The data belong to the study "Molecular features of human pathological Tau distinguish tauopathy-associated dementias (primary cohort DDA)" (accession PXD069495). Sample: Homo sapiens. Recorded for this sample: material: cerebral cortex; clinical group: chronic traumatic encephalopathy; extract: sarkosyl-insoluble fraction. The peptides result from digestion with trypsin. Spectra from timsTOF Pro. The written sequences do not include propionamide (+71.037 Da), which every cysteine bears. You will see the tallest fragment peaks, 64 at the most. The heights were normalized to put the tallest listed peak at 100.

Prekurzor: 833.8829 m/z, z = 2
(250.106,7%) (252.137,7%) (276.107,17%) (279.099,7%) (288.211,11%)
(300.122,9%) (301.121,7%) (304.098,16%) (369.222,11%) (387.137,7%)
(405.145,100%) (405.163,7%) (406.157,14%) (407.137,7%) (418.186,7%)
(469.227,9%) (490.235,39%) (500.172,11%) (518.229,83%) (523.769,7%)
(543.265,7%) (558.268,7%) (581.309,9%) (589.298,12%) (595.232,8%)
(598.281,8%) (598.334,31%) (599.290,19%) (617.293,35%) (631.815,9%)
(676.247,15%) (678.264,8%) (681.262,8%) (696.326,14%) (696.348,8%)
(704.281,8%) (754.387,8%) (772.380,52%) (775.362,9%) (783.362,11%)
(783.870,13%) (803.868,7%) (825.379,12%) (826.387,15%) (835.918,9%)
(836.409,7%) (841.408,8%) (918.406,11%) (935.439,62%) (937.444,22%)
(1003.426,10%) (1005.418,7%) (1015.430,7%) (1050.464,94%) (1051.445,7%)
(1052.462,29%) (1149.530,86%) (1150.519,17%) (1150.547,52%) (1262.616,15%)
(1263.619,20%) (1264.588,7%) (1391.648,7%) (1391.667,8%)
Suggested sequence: TCEIVDYCSNHLK - near certain
Modifications: only the fixed ones | Molecular formula: C70H111N19O24S2 | Intensity explained: 64% | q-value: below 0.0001
Annotated peaks: internal DY = 279.10 | internal CE = 304.10 | b3-H2O = 387.14 | b3 = 405.15 | a4 = 490.24 | b4 = 518.23 | y5-NH3 = 581.31 | a5 = 589.30 | y5 = 598.33 | b5-H2O = 599.29 | b5 = 617.29 | y10²⁺ = 631.82 | y11²⁺ = 696.33 | b11²⁺ = 704.28 | y6 = 772.38 | y12²⁺ = 783.36 | y12²⁺ iso1 = 783.87 | precursor-NH3²⁺ = 825.38 | y7-NH3 = 918.41 | y7 = 935.44 | y8 = 1050.46 | y9 = 1149.53 | y10 = 1262.62 | y10 iso1 = 1263.62 | y11 = 1391.67